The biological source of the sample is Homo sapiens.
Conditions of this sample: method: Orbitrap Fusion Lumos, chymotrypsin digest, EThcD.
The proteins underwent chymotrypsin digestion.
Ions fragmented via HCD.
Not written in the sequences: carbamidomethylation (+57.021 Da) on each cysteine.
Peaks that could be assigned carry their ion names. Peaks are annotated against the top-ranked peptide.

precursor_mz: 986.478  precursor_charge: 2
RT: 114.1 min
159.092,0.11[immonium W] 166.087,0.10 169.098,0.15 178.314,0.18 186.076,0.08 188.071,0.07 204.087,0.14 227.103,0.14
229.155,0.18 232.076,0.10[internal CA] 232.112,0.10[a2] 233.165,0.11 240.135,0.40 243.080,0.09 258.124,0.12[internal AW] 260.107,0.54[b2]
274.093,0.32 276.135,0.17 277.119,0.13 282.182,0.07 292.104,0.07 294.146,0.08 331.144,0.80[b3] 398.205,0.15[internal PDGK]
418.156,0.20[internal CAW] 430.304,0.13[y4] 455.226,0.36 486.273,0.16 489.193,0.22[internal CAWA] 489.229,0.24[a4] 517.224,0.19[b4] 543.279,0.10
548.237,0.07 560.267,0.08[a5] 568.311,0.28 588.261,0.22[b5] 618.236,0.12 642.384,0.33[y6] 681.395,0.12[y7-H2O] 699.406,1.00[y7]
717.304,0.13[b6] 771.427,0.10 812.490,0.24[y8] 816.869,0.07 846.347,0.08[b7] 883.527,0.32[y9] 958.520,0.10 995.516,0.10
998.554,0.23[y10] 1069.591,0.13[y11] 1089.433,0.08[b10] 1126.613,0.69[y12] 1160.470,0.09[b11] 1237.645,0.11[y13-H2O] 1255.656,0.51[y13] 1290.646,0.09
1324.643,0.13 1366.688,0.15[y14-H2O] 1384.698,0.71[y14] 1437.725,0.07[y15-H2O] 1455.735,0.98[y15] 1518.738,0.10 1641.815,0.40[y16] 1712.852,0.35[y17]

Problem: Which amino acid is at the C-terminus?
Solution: Leucine or isoleucine, symbol L/I.

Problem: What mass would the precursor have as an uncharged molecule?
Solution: The neutral mass is 1970.941 Da, from (m/z − 1.00728) × 2.

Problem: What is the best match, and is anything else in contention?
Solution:
#1 VCAWAEEGADALGPDGKLL [near certain]

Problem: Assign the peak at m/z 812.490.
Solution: m/z 812.490 corresponds to y8, i.e. the last 8 residues (LGPDGKLL), charge 1+.

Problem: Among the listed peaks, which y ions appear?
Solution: y4, y6, y7, y8, y9, y10, y11, y12, y13, y14, y15, y16 and y17.

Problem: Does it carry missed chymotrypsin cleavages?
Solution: missed=3; after W4, L12 and L18.